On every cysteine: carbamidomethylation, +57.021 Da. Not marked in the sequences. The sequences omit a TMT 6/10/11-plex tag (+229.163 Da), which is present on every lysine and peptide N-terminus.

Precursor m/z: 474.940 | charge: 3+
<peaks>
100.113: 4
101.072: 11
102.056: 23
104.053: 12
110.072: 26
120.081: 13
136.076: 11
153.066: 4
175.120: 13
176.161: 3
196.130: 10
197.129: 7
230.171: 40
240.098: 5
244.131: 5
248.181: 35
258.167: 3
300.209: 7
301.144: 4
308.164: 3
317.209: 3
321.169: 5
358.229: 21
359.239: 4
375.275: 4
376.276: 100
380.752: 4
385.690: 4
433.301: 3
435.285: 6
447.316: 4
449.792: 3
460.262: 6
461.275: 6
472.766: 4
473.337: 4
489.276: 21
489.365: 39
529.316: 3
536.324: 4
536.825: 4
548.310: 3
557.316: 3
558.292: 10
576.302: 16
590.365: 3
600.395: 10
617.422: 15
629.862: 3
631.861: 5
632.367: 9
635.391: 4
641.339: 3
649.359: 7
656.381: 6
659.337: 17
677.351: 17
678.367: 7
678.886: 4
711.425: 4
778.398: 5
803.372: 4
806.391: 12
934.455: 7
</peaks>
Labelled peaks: 376.276 -> y1 +K | 489.365 -> y2 +I | 617.422 -> y3 +Q | 358.229 -> b2 +GA | 489.276 -> b3 +M | 576.302 -> b4 +S | 677.351 -> b5 +T | 806.391 -> b6 +E | 934.455 -> b7 +Q | 600.395 -> y3-NH3 | 558.292 -> b4-H2O | 659.337 -> b5-H2O | 461.275 -> a3 | 548.310 -> a4 | 649.359 -> a5 | 778.398 -> a6 | 101.072 -> imm(Q) | 102.056 -> imm(E) | 104.053 -> imm(M) | 230.171 -> tag ion
Peptide call: GAMSTEQIK
Confidence in the match: 99%
Other contenders: none close
Modifications: only the fixed ones | Matched intensity: 59% | Bond coverage: 7 of 8 | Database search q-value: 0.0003 | Protein: Alanine--tRNA ligase, cytoplasmic (Aars1, P50475) | Location: 642-650 | Precursor neutral mass: 1421.798 Da

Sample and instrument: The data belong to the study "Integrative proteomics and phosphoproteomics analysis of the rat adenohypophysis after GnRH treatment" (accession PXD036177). Source organism: Rattus norvegicus. Experimental condition: material: adenohypophysis; multiplexed conditions: negative control and GnRH (gonadorelin) treated. Digestion was done with trypsin. The spectra come from Q Exactive HF, and fragmentation was by HCD.